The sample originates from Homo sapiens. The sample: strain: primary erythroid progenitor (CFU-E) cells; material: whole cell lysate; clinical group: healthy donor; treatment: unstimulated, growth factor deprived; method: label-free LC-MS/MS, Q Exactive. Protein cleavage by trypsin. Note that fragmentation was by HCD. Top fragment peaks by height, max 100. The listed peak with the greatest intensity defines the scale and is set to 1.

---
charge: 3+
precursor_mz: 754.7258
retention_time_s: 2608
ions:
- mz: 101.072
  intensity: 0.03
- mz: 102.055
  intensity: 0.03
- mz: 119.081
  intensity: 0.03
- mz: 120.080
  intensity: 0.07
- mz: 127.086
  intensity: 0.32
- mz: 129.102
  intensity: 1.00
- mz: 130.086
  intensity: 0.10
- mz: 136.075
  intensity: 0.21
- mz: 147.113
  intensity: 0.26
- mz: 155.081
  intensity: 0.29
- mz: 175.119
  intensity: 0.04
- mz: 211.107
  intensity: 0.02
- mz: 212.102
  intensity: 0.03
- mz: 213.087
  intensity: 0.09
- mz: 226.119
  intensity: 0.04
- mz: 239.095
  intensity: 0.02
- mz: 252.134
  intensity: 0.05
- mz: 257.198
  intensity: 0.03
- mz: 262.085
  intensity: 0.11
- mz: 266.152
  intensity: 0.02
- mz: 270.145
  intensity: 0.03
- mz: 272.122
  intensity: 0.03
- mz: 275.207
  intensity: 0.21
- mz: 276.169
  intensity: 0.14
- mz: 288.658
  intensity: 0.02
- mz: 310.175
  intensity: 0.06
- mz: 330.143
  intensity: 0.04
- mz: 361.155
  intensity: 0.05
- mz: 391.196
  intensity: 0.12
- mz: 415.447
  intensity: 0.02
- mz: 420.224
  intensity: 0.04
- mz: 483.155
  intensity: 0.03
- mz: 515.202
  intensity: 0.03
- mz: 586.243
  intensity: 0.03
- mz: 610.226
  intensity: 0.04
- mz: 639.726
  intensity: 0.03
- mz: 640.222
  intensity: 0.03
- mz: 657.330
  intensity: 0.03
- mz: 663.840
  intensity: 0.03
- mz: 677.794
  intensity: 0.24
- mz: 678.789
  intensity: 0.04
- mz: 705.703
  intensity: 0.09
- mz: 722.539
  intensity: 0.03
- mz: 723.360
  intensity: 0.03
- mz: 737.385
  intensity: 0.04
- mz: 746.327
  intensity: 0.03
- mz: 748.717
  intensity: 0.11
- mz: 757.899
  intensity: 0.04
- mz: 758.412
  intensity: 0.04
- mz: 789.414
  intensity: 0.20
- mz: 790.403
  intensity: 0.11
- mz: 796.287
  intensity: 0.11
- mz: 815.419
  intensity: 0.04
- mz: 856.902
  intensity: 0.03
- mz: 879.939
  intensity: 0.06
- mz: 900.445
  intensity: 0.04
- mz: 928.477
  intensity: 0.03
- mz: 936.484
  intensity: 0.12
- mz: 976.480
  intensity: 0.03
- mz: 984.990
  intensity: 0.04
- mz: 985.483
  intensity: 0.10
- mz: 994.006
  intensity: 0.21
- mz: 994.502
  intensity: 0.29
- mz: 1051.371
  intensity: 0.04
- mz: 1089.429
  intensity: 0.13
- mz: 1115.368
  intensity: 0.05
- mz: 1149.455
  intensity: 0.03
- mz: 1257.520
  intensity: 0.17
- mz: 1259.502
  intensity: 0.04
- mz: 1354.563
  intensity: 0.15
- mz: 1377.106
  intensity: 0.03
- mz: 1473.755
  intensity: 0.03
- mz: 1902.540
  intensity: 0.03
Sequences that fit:
  FKDLEDKKVNQQPNTSDKK (confidence 0.90)
Modified residues: none | Monoisotopic mass: 2261.1652 Da | Precursor mass error: -4.2 ppm | Matched intensity: 51% | Backbone bonds with an ion: 8 of 18 | Order not shown by the fragments: D6-Q12, P13-D17
Peak identities:
  129.102 y(1)-H2O+
  994.502 b(17)++
  147.113 y(1)+
  275.207 y(2)+
  994.006 y(17)++
  789.414 y(7)+
  276.169 b(2)+
  936.484 y(16)++
  391.196 b(3)+
  748.717 prec-H2O+++
  130.086 y(1)-NH3+
  985.483 b(17)-H2O++
  705.703 y(18)+++
  120.080 imm F
  879.939 y(15)++
  737.385 b(12)++
  900.445 y(8)-NH3+
  984.990 y(17)-H2O++
  815.419 y(14)++
  1473.755 b(12)+
  101.072 imm Q
  102.055 imm E
  928.477 b(16)-NH3++
  257.198 y(2)-H2O+